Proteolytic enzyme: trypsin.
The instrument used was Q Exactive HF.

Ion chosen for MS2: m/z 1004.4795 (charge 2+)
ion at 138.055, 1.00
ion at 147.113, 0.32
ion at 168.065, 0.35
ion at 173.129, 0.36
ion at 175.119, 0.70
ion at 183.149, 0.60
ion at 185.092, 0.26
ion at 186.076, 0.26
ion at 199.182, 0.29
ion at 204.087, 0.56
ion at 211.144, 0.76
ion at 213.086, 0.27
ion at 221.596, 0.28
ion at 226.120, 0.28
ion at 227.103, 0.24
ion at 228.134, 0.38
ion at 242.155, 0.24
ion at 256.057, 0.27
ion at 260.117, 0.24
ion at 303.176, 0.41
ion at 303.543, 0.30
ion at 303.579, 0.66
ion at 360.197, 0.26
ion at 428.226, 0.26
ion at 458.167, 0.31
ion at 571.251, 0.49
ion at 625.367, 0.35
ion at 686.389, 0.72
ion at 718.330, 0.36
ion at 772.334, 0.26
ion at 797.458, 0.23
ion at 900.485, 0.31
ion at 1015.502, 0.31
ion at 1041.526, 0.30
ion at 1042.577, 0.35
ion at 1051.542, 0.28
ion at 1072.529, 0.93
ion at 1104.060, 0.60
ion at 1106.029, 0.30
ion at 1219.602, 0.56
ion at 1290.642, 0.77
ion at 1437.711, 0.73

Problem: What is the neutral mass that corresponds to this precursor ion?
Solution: 2006.944 Da, found by subtracting 1.00728 from the m/z and multiplying the difference by 2.

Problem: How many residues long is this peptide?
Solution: 19 amino acid residues.

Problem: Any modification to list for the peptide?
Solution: No, nothing to report.

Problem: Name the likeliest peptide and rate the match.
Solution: DPMNLFAFGDVDGVGINAR
Confidence: very strong, 99%

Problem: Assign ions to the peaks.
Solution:
y1+ 175.119
a2+ 185.092
b2+ 213.086
internal-NL 228.134
y3+ 360.197
b4+ 458.167
b5+ 571.251
y7+ 686.389
b6+ 718.330
b7-NH3+ 772.334
y9+ 900.485
y10+ 1015.502
y11+ 1072.529
y12+ 1219.602
y13+ 1290.642
y14+ 1437.711

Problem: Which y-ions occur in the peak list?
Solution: y1, y3, y7, y9, y10, y11, y12, y13 and y14.

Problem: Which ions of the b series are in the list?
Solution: b2, b4, b5 and b6.